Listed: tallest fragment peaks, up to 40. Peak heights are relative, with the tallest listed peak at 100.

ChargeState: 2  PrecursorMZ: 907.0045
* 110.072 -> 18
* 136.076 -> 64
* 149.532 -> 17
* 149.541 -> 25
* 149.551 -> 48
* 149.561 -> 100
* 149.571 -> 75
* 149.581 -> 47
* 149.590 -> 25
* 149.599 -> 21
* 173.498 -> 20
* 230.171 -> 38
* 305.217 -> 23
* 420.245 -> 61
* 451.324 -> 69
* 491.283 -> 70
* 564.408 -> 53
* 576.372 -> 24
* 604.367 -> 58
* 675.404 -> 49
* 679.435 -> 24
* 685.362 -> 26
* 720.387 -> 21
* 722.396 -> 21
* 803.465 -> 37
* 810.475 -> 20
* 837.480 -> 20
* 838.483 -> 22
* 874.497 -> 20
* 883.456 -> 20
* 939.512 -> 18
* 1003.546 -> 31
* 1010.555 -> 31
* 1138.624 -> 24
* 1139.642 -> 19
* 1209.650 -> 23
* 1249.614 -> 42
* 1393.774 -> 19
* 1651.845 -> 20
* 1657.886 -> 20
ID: [TMTpro]-DAIAQAEMDLK[TMTpro] (near certain, 99%)
Mods: a TMTpro tag on the N-terminus and a TMTpro tag on K11 | Calculated monoisotopic mass: 1811.9948 Da | Matched intensity: 50% | Organism: Mus musculus | Observed mass: 1811.994 Da | Order not fixed by the main ion series: none
Fragment assignments:
| m/z | ion |
|---|---|
| 305.217 | whole tag |
| 420.245 | b1 |
| 451.324 | y1 |
| 491.283 | b2 |
| 564.408 | y2 |
| 576.372 | a3 |
| 604.367 | b3 |
| 675.404 | b4 |
| 679.435 | y3 |
| 803.465 | b5 |
| 810.475 | y4 |
| 874.497 | b6 |
| 939.512 | y5 |
| 1003.546 | b7 |
| 1010.555 | y6 |
| 1138.624 | y7 |
| 1209.650 | y8 |
| 1249.614 | b9 |
| 1393.774 | y10 |

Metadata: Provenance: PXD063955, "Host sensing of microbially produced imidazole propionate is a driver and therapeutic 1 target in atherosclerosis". This one is from Mus musculus. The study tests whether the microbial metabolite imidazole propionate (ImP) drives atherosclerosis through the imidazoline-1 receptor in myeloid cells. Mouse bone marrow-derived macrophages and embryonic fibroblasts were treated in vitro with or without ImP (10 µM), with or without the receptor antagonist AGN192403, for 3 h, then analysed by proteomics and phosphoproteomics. The enzyme used for digestion was trypsin. Fragmentation was carried out by HCD, with Orbitrap Fusion as the instrument.